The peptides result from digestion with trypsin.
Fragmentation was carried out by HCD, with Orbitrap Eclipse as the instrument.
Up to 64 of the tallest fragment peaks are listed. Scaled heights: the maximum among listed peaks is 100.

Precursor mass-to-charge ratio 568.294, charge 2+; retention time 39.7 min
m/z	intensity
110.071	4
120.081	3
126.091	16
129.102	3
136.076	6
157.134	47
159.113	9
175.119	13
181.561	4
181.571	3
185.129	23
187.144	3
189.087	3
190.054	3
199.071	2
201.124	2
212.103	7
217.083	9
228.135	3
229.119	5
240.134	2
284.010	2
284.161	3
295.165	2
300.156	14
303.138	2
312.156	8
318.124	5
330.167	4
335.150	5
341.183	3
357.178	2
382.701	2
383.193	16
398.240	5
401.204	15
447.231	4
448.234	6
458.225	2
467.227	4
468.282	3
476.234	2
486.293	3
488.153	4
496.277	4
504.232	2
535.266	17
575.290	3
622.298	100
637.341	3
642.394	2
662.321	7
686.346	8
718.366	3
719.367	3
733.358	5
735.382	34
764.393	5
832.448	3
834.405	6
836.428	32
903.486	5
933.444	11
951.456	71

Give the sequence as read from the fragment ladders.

Precursor m/z 568.294 at 2+ works out to 1134.573 Da neutral mass.

y series, C-terminal end first, starting from the mass of water plus a proton (19.018):
y1 175.119: +156.101 = R
y2 335.150: +160.031 = C(+57.02)
y3 448.234: +113.084 = L/I
y4 535.266: +87.032 = S
y5 622.298: +87.032 = S
y6 735.382: +113.084 = L/I
y7 836.428: +101.046 = T
y8 951.456: +115.028 = D
MH+ exceeds the last y ion by 184.12, corresponding to a gap consistent with A + L/I

b series (read from the N-terminus; start 1.007, a proton):
b2 185.129: +184.122 = a gap consistent with A + L/I
b3 300.156: +115.027 = D
b4 401.204: +101.048 = T

From these steps alone: [184.122]DTLSSLC(cam)R. Each L may be isoleucine.

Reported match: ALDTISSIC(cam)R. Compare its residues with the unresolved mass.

184.122: AL, 184.121 by calculation
The whole peptide comes to 1134.570 Da, against 1134.573 measured.

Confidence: 99%
Peak assignments: 622.298 -> y5, 951.456 -> y8, 157.134 -> a2, 735.382 -> y6, 836.428 -> y7, 185.129 -> b2, 535.266 -> y4, 383.193 -> b4-H2O, 401.204 -> b4, 300.156 -> b3, 175.119 -> y1, 933.444 -> y8-H2O, 217.083 -> internal-DT, 312.156 -> internal-LDT-H2O, 448.234 -> y3, 229.119 -> internal-LD, 318.124 -> y2-NH3, 335.150 -> y2, 330.167 -> internal-LDT, 496.277 -> b5-H2O, 467.227 -> y8-H2O++, 189.087 -> internal-DT-CO, 476.234 -> y8++, 199.071 -> internal-DT-H2O, 303.138 -> y5-NH3++, 201.124 -> internal-IS